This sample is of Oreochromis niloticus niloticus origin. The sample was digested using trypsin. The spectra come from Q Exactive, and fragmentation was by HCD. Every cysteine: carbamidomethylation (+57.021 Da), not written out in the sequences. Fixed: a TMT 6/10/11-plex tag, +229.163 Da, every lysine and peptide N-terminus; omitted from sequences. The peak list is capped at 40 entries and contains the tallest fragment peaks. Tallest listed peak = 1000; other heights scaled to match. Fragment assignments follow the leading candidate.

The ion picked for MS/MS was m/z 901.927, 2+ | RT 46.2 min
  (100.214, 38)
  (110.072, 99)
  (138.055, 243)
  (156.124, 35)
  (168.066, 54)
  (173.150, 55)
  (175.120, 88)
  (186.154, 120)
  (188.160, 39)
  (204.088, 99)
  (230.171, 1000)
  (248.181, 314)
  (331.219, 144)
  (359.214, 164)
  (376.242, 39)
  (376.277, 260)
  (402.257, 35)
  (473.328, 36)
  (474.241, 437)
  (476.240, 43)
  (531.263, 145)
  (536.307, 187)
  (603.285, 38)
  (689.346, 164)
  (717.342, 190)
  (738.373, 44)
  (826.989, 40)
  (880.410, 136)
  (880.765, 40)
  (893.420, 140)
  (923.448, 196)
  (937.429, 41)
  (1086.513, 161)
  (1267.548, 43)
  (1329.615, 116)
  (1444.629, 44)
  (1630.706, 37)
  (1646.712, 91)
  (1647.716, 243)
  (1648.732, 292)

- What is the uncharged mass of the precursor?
  Evaluating 2 × (m/z − 1.00728) gives 1801.839 Da.

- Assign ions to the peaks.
  y1 +K: 376.28
y2 +C: 536.31
y6: 923.45
y7 +Y: 1086.51
y9 +GW: 1329.62
y10 +D: 1444.63
b1 +E: 359.21
b2 +D: 474.24
b3 +G: 531.26
b4 +W: 717.34
b5 +Y: 880.41
b6 +G: 937.43
b9 +SNE: 1267.55
a1: 331.22
a4: 689.35
prec-NH3++: 893.42
intact tag: 230.17

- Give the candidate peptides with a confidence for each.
  #1 EDGWYGSNECK [0.99]

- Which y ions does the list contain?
  y1, y2, y6, y7, y9 and y10.